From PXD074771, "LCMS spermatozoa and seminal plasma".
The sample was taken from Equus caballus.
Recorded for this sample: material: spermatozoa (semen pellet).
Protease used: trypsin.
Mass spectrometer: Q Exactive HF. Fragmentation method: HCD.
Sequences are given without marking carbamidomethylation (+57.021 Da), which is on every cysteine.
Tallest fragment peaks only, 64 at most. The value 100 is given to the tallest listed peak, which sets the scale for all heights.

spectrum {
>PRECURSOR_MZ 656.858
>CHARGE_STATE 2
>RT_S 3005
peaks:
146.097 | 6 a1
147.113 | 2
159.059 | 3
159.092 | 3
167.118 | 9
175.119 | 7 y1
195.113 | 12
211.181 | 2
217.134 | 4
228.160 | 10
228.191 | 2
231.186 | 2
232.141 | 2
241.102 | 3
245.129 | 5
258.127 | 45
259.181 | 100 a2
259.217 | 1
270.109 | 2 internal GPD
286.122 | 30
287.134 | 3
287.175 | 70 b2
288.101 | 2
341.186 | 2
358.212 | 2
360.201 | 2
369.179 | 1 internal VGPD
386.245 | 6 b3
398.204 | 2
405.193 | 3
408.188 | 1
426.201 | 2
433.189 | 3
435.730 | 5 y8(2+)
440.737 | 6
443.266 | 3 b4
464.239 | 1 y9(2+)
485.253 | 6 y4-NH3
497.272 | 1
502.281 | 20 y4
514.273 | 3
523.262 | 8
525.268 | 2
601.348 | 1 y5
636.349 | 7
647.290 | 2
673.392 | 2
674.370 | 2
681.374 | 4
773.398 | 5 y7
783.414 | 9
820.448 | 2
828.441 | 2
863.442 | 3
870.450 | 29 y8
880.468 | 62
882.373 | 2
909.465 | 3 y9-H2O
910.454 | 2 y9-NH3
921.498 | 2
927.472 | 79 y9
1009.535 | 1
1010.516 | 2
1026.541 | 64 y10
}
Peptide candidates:
- (+26.02)-FLVGPDGVPVMR | leaning, 75%